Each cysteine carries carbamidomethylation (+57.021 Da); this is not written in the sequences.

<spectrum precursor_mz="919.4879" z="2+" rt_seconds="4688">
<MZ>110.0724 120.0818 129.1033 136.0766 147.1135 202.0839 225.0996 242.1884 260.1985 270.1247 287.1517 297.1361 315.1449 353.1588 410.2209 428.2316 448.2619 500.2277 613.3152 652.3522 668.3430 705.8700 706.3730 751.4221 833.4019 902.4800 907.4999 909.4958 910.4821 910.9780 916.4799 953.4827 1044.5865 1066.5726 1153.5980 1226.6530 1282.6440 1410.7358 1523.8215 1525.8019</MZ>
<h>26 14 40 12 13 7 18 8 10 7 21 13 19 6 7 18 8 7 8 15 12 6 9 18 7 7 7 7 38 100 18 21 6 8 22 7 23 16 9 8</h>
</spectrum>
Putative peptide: QWLKESISDVGFGMLK [0.99]
Molecular formula: C84H132N20O24S
Explained intensity: 76%
From protein: Alkyldihydroxyacetonephosphate synthase, peroxisomal (AGPS, O00116)
Peaks accounted for: 120.0818 (imm. F) | 129.1033 (y1-H2O) | 147.1135 (y1) | 242.1884 (y2-H2O) | 260.1985 (y2) | 287.1517 (a2) | 297.1361 (b2-H2O) | 315.1449 (b2) | 410.2209 (b3-H2O) | 428.2316 (b3) | 448.2619 (y4) | 613.3152 (b11-H2O 2+) | 652.3522 (y6) | 668.3430 (b5-NH3) | 705.8700 (y13 2+) | 706.3730 (y13 2+ iso1) | 751.4221 (y7) | 910.4821 (p-H2O 2+) | 910.9780 (p-NH3 2+) | 953.4827 (y9) | 1066.5726 (y10) | 1153.5980 (y11) | 1282.6440 (y12) | 1410.7358 (y13) | 1523.8215 (y14)

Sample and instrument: Sample species: Homo sapiens. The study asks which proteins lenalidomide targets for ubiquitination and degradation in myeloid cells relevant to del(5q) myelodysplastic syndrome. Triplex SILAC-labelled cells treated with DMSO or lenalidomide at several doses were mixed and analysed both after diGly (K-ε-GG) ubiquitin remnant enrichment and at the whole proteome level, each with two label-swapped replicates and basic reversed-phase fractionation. Experimental condition: extract: whole proteome; method: triplex SILAC (light/medium/heavy), basic reversed-phase fractionation, Q Exactive; silac mix: light DMSO, medium lenalidomide 1 uM, heavy lenalidomide 10 uM; fraction: 23. Cleavage enzyme: trypsin. The experiment used HCD for fragmentation.